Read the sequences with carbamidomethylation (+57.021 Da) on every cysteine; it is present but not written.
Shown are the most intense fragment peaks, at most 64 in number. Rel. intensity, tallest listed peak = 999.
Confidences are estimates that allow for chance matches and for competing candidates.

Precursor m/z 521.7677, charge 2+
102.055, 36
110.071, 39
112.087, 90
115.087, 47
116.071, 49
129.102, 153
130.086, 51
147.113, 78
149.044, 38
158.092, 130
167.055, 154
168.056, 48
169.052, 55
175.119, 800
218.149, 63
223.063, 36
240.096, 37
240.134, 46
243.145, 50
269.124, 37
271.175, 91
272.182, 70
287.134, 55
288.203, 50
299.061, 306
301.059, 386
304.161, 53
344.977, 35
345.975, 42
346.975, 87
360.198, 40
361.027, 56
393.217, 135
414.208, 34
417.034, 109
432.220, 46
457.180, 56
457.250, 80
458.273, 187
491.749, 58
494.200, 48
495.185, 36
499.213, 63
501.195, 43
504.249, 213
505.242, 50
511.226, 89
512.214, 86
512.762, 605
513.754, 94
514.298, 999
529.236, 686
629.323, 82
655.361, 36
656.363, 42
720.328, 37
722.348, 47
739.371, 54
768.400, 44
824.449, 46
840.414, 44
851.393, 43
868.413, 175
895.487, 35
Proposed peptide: QERDPIER
Reliability: 0.99
PTMs: none; Calculated mass: 1041.5203 Da; Mass error: +0.5 ppm; Share of listed intensity explained: 56%; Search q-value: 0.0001; Protein's organism: Marchantia polymorpha; Measured neutral mass: 1041.521 Da; Stretches of unproven order: Q1-E2, P5-I6
Matched peaks:
175.119  y1+
304.161  y2+
514.298  y4+
629.323  y5+
393.217  y6++
414.208  b3+
529.236  b4+
739.371  b6+
868.413  b7+
158.092  y1-NH3+
287.134  y2-NH3+
768.400  y6-NH3+
240.096  b2-H2O+
511.226  b4-H2O+
512.214  b4-NH3+
722.348  b6-NH3+
851.393  b7-NH3+
840.414  a7+
512.762  precursor-H2O++
102.055  immonium E
112.087  immonium R-NH3

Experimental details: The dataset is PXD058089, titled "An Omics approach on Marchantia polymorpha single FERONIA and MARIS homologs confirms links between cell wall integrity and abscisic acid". The sample is from Marchantia polymorpha. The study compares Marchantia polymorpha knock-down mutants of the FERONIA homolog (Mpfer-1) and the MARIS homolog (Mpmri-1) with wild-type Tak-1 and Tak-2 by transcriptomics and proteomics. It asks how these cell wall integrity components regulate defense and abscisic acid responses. Sample conditions: run type: fraction series; material: thallus with rhizoids; pooled conditions: Tak-1, Tak-2, Mpfer-1, Mpmri-1; extract: strong cation exchange fractionation; fraction: SCX fraction 8. Proteins were proteolysed with trypsin. For these measurements the instrument was Q Exactive Plus and fragmentation was done by HCD.